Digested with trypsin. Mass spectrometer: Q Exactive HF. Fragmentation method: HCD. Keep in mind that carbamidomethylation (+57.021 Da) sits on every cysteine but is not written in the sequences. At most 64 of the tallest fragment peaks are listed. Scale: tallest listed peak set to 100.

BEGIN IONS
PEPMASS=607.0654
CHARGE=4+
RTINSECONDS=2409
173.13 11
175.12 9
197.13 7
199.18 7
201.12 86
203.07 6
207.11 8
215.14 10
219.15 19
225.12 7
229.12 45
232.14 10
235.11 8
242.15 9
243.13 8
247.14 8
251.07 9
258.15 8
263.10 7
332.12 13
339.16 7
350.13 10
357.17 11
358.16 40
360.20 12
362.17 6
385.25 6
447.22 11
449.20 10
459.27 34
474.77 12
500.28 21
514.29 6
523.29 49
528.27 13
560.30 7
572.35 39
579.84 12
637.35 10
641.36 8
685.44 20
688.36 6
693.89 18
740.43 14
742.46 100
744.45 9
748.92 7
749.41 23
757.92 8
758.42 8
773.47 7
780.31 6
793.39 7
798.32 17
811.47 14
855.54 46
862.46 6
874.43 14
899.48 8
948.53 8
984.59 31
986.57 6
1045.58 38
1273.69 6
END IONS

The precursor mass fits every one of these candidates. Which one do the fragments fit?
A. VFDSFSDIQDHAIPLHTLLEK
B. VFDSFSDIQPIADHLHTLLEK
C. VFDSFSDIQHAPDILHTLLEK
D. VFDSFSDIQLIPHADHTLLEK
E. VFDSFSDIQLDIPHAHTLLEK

Answer: E (VFDSFSDIQLDIPHAHTLLEK).

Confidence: very strong, 99%
Peak labels: 523.29 -> y9²⁺, 1045.58 -> y9, 749.41 -> y13-NH3²⁺, 219.15 -> a2, 693.89 -> y12²⁺, 798.32 -> b7, 811.47 -> y7, 740.43 -> y6, 332.12 -> FDS-H2O internal, 579.84 -> y10²⁺, 474.77 -> y8²⁺, 357.17 -> DIQ internal, 350.13 -> FDS internal, 637.35 -> y11²⁺, 449.20 -> b4, 948.53 -> y8, 758.42 -> y13²⁺ iso1, 247.14 -> b2, 258.15 -> y2-H2O, 757.92 -> y13²⁺, 748.92 -> y13-H2O²⁺, 362.17 -> b3, 1273.69 -> y11, 514.29 -> y9-H2O²⁺
Apparently also in the isolation window: DIELGLIVQGR, 2+, precursor 606.85. Ions: 175.12 -> y1, 229.12 -> b2, 232.14 -> y2, 358.16 -> b3, 360.20 -> y3, 459.27 -> y4, 528.27 -> b5, 572.35 -> y5, 685.44 -> y6, 742.46 -> y7, 855.54 -> y8, 984.59 -> y9